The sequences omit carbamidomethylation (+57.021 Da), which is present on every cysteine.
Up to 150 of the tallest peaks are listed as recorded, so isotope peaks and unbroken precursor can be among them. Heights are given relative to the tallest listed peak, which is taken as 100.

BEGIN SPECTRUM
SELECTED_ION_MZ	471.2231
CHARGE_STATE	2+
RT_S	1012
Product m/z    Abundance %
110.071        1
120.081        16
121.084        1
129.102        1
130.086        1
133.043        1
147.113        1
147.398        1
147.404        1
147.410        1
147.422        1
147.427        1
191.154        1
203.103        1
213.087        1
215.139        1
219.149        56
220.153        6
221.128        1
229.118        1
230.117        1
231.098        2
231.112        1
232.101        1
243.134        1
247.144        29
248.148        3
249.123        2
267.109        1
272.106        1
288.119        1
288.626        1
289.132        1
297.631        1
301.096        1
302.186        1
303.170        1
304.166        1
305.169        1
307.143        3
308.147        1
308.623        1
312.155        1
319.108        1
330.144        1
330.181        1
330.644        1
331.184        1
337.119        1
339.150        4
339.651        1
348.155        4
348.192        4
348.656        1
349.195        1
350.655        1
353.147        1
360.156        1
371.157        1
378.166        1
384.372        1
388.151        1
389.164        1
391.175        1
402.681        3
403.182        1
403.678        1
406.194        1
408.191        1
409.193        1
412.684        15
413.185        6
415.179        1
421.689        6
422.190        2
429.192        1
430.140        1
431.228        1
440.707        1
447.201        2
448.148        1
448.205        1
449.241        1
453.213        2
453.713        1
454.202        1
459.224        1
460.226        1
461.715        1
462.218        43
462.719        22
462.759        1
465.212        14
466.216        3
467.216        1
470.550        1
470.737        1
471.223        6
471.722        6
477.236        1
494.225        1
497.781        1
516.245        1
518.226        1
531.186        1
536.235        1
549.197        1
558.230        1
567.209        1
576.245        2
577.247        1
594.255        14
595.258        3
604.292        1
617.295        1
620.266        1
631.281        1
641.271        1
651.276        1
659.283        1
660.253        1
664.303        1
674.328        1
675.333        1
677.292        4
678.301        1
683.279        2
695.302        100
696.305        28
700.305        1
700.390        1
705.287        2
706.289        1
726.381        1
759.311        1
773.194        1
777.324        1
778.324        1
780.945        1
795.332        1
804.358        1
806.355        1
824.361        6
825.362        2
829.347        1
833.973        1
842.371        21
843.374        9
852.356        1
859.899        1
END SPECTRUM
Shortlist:
1. VFTEGTCK [0.99]
Modified residues: only the fixed ones; Chemical formula: C40H64N10O14S; Precursor error: -0.8 ppm; Intensity explained: 94%; Measured neutral mass: 940.432 Da
Marked peaks: 120.081 is imm(F), 121.084 is imm(F) 13C, 129.102 is y1-H2O, 130.086 is y1-NH3, 133.043 is imm(C(cam)), 147.113 is y1, 203.103 is int. TE-CO, 213.087 is int. TE-H2O, 219.149 is a2, 220.153 is a2 13C, 221.128 is int. FT-CO, 231.098 is int. TE, 231.112 is int. FT-H2O, 232.101 is int. TE 13C, 247.144 is b2, 248.148 is b2 13C, 249.123 is int. FT, 288.119 is int. TEG, 288.626 is y5-H2O^2+, 289.132 is y2-H2O, 297.631 is y5^2+, 301.096 is int. GTC-H2O, 307.143 is y2, 308.147 is y2 13C, 319.108 is int. GTC, 330.181 is b3-H2O, 331.184 is b3-H2O 13C, 339.150 is y6-H2O^2+, 339.651 is y6-H2O^2+ 13C, 348.155 is y6^2+, 348.192 is b3, 348.656 is y6^2+ 13C, 349.195 is b3 13C, 360.156 is int. FTE-H2O, 378.166 is int. FTE, 389.164 is int. TEGT, 408.191 is y3, 409.193 is y3 13C, 412.684 is y7-H2O^2+, 413.185 is y7-H2O^2+ 13C, 421.689 is y7^2+, 422.190 is y7^2+ 13C, 447.201 is y4-H2O, 448.148 is int. EGTC, 448.205 is y4-H2O 13C, 449.241 is a4, 459.224 is b4-H2O, 460.226 is b4-H2O 13C, 462.218 is precursor-H2O^2+, 462.719 is precursor-H2O^2+ 13C, 465.212 is y4, 466.216 is y4 13C, 467.216 is y4 13C2, 471.223 is precursor^2+, 471.722 is precursor^2+ 13C, 477.236 is b4, 516.245 is b5-H2O, 576.245 is y5-H2O, 577.247 is y5-H2O 13C, 594.255 is y5, 595.258 is y5 13C, 617.295 is b6-H2O, 677.292 is y6-H2O, 678.301 is y6-H2O 13C, 695.302 is y6, 696.305 is y6 13C, 777.324 is b7-H2O, 778.324 is b7-H2O 13C, 795.332 is b7, 824.361 is y7-H2O, 825.362 is y7-H2O 13C, 842.371 is y7, 843.374 is y7 13C

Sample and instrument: Peptides were fragmented with HCD. Source: synthetic peptides.